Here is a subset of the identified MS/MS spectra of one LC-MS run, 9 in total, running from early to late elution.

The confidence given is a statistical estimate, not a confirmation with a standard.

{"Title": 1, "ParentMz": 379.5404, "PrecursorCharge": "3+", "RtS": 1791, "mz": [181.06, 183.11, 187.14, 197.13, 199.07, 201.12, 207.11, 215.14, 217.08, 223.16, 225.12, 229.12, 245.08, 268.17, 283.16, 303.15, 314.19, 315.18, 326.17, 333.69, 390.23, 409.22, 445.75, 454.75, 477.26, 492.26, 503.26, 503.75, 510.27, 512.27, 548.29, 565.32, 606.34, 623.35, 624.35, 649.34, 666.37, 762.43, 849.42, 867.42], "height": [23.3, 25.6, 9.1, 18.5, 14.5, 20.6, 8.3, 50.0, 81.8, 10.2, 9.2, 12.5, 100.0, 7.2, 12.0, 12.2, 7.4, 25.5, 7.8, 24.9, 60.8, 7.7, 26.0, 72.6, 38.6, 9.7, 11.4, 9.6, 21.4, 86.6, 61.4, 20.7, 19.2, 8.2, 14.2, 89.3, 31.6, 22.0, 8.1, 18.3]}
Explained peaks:
187.14 → int LT-CO
197.13 → int LT-H2O
201.12 → a_2
215.14 → int LT
217.08 → int DE-CO
229.12 → b_2
245.08 → int DE
283.16 → y_4++
314.19 → y_2-NH3
333.69 → y_5++
390.23 → y_6++
445.75 → y_7-H2O++
454.75 → y_7++
477.26 → y_3-NH3
492.26 → int TAYR
503.26 → y_8-H2O++
503.75 → y_8-NH3++
512.27 → y_8++
548.29 → y_4-NH3
565.32 → y_4
649.34 → y_5-NH3
666.37 → y_5
762.43 → y_6-NH3
Ranking:
1) IDELTAYRR [firm, 99%]
Monoisotopic mass: 1135.5986 Da | Neutral mass: 1135.599 Da | Residues the ladder does not order: A6-R9

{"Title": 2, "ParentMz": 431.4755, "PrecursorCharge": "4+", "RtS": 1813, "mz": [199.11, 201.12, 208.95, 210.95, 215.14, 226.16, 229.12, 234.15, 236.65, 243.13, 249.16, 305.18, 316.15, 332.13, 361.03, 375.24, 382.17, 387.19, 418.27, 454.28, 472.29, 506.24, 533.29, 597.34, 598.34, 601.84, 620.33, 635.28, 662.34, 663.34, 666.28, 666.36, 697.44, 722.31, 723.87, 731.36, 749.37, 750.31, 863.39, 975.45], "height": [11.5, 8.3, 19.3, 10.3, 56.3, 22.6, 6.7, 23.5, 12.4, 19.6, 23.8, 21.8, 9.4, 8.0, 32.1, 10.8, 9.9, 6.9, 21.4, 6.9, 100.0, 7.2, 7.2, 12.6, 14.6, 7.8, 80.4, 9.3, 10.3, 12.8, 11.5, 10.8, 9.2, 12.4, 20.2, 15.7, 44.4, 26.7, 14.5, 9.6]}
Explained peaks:
236.65 → y_4++
249.16 → a_2
375.24 → y_3
454.28 → y_4-H2O
472.29 → y_4
506.24 → int EGRY
601.84 → y_10++
666.36 → y_11++
697.44 → y_6
723.87 → y_12++
Ranking:
1) YLDEGRYEPKPTVR [good, 90%]
Monoisotopic mass: 1721.8737 Da | Neutral mass: 1721.873 Da | Residues the ladder does not order: Y1-L2, G5-E8, P9-K10, T12-R14

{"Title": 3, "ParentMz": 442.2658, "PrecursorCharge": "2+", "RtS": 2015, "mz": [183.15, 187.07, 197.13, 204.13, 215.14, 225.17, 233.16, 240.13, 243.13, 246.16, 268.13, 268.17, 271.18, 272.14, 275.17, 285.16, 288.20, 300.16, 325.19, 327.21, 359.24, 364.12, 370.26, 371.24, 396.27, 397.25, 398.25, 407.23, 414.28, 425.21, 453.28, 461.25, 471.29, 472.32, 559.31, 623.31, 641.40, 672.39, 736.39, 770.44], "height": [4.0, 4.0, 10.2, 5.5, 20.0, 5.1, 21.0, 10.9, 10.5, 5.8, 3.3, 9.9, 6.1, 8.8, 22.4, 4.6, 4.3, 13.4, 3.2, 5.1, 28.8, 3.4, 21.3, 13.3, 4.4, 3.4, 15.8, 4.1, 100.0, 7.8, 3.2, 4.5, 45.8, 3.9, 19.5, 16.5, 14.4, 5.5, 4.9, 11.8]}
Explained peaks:
204.13 → y_2
215.14 → a_2
243.13 → b_2
268.17 → int GIP
275.17 → y_3
300.16 → b_3
325.19 → int PVAG
471.29 → y_5
641.40 → y_7
770.44 → y_8
Ranking:
1) IEGIPVAGK [firm, 99%]
Monoisotopic mass: 882.5175 Da | Neutral mass: 882.517 Da | Residues the ladder does not order: P5-V6, G8-K9

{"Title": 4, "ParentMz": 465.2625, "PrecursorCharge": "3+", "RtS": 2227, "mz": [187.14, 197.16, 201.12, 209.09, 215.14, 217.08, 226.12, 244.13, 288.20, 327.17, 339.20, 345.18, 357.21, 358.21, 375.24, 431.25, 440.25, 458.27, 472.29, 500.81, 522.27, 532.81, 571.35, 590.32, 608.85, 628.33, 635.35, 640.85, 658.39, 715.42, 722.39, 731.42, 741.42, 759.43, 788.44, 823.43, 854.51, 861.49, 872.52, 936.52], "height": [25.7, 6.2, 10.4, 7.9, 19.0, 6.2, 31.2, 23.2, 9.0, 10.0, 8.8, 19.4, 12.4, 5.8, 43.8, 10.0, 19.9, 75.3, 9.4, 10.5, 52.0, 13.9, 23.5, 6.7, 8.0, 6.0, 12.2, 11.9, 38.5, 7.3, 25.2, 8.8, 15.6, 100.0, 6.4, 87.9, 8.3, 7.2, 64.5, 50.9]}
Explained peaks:
187.14 → a_2
201.12 → int SL
215.14 → b_2
217.08 → int TD
244.13 → int DK
288.20 → y_2
327.17 → int TDK-H2O
345.18 → int TDK
357.21 → int DKL
358.21 → y_3-NH3
375.24 → y_3
440.25 → b_4-H2O
458.27 → y_4-CH4SO
500.81 → y_9-CH4SO++
522.27 → y_4
532.81 → y_9++
571.35 → y_5-CH4SO
590.32 → y_10++
608.85 → y_11-CH4SO++
635.35 → y_5
640.85 → y_11++
658.39 → y_6-CH4SO
722.39 → y_6
741.42 → b_7-H2O
759.43 → y_7-CH4SO
823.43 → y_7
854.51 → b_8-H2O
872.52 → y_8-CH4SO
936.52 → y_8
Ranking:
1) ITDKLTSLM[Oxidation]SLR [firm, 99%]
Monoisotopic mass: 1392.7647 Da | Neutral mass: 1392.766 Da | Residues the ladder does not order: L11-R12

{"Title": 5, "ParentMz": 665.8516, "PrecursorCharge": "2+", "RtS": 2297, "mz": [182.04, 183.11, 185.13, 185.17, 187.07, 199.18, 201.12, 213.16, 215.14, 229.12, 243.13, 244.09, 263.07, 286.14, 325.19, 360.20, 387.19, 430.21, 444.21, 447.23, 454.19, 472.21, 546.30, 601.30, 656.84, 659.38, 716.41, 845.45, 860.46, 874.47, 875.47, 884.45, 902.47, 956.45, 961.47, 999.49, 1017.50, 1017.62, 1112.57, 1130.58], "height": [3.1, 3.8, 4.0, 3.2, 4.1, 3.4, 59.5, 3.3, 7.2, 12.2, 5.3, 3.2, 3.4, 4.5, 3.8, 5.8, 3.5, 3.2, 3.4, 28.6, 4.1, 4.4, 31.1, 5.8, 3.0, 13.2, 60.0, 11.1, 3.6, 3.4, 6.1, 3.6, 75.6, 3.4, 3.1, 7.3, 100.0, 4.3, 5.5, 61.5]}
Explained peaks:
183.11 → b_2-H2O
185.17 → int LV-CO
187.07 → int GE
201.12 → b_2
213.16 → int LV
229.12 → int ID
244.09 → int GEG
286.14 → int IDG
360.20 → y_3
430.21 → y_4-NH3
447.23 → y_4
546.30 → y_5
656.84 → prec-H2O++
659.38 → y_6
716.41 → y_7
845.45 → y_8
884.45 → y_9-H2O
902.47 → y_9
999.49 → y_10-H2O
1017.50 → y_10
1112.57 → y_11-H2O
1130.58 → y_11
Ranking:
1) SIIDGEGLVSANR [firm, 99%]
Monoisotopic mass: 1329.6888 Da | Neutral mass: 1329.689 Da | Residues the ladder does not order: S1-I2, A11-R13

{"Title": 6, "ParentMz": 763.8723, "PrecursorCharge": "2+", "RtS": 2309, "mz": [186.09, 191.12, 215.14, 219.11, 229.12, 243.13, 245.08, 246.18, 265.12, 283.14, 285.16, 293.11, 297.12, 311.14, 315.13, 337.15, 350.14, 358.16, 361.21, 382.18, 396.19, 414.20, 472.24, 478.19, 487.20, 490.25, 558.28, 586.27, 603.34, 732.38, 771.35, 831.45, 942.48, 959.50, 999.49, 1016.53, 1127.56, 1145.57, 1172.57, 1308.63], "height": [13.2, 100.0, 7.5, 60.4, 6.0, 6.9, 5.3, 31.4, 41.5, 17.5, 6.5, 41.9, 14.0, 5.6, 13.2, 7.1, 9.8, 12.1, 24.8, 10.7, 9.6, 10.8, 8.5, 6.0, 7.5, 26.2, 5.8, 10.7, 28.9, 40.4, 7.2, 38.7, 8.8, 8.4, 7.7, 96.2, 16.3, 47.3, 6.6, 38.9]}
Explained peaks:
186.09 → int GQ
191.12 → a_2
215.14 → int EL-CO
219.11 → b_2
229.12 → int VE
243.13 → int EL
245.08 → int ED
246.18 → y_2
265.12 → int YE-CO
283.14 → int FY-CO
285.16 → int GQV
293.11 → int YE
297.12 → int EGQ-H2O
311.14 → int FY
315.13 → int EGQ
350.14 → int YEG
358.16 → int LED
361.21 → y_3
382.18 → b_3
414.20 → int EGQV
472.24 → y_4-H2O
478.19 → int YEGQ
487.20 → int ELED
490.25 → y_4
603.34 → y_5
732.38 → y_6
831.45 → y_7
942.48 → y_8-NH3
959.50 → y_8
999.49 → y_9-NH3
1016.53 → y_9
1127.56 → y_10-H2O
1145.57 → y_10
1308.63 → y_11
Ranking:
1) AFYEGQVELEDVK [firm, 99%]
Monoisotopic mass: 1525.7300 Da | Neutral mass: 1525.730 Da | Residues the ladder does not order: A1-F2, V12-K13

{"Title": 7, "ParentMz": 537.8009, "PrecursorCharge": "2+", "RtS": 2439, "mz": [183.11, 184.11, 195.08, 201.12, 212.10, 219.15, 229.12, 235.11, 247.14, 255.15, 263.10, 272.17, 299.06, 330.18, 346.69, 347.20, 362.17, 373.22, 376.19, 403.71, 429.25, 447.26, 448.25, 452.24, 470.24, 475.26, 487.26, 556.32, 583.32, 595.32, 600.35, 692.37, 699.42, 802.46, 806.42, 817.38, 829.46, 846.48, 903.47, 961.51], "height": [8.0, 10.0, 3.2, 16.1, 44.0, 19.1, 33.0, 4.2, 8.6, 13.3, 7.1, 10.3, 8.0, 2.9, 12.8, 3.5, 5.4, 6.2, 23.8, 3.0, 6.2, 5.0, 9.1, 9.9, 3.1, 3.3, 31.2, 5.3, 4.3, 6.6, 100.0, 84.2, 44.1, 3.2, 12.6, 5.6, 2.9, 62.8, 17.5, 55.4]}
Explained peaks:
201.12 → a_2
219.15 → int FV-CO
229.12 → b_2
235.11 → int DF-CO
247.14 → int FV
255.15 → y_2-NH3
263.10 → int DF
272.17 → y_2
362.17 → int DFV
373.22 → y_3
376.19 → b_3
447.26 → a_4
470.24 → y_4-NH3
475.26 → b_4
487.26 → y_4
583.32 → y_5-NH3
600.35 → y_5
699.42 → y_6
829.46 → y_7-NH3
846.48 → y_7
961.51 → y_8
Ranking:
1) IDFVINTPR [firm, 99%]
Monoisotopic mass: 1073.5869 Da | Neutral mass: 1073.587 Da | Residues the ladder does not order: P8-R9
Probably co-isolated: GLPNPFTATR, 2+, precursor 537.29. Ions: y_3 347.20, y_4 448.25, y_5 595.32, y_6 692.37, y_7 806.42, y_8 903.47

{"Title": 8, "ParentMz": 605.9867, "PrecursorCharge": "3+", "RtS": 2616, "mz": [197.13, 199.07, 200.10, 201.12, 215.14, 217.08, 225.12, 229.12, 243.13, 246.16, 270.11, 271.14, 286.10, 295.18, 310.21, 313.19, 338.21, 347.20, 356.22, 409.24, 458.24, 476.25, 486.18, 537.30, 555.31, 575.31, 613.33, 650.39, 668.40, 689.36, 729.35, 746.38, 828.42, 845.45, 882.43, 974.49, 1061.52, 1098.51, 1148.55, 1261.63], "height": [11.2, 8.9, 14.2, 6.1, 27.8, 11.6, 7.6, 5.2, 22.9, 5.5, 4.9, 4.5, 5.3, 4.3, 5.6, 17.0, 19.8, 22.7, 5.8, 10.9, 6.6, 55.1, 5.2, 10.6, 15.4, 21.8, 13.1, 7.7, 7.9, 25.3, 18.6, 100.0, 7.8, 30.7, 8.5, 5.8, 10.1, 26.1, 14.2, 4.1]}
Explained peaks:
199.07 → int SE-H2O
200.10 → int AQ
201.12 → int LS
215.14 → a_2
217.08 → int SE
225.12 → b_2-H2O
229.12 → int EV
243.13 → b_2
246.16 → y_2
271.14 → int VGN
313.19 → int IAQ
338.21 → b_3-H2O
347.20 → y_3
356.22 → b_3
409.24 → b_4-H2O
458.24 → y_4-H2O
476.25 → y_4
537.30 → b_5-H2O
555.31 → b_5
575.31 → y_5
650.39 → b_6-H2O
668.40 → b_6
689.36 → y_6
729.35 → y_7-NH3
746.38 → y_7
828.42 → y_8-NH3
845.45 → y_8
974.49 → y_9
1061.52 → y_10
1148.55 → y_11
1261.63 → y_12
Ranking:
1) ELIAQLSSEVGNVETAR [firm, 99%]
Monoisotopic mass: 1814.9374 Da | Neutral mass: 1814.938 Da | Residues the ladder does not order: E1-L2, A4-Q5, A16-R17

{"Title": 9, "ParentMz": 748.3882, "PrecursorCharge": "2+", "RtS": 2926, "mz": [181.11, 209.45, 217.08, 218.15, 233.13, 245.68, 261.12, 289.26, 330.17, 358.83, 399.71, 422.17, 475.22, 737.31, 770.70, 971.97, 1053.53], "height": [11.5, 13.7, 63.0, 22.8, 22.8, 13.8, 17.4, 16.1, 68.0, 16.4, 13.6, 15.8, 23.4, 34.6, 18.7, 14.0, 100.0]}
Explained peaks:
217.08 → b_2
218.15 → y_2
233.13 → int PY-CO
261.12 → int PY
330.17 → b_3
475.22 → int PYVD
737.31 → int PYVDFD
1053.53 → y_9
Ranking:
1) TDLLPYVDFDVAK [good, 90%]
Monoisotopic mass: 1494.7606 Da | Neutral mass: 1494.762 Da | Residues the ladder does not order: T1-D2, P5-V11, A12-K13

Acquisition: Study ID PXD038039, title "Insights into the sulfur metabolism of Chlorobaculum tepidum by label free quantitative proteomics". Origin (species): Chlorobaculum tepidum TLS. Recorded for this sample: material: extracellular sulfur globules; time: 20 hours post incubation. Proteolysis: trypsin. Fragmentation was done with HCD.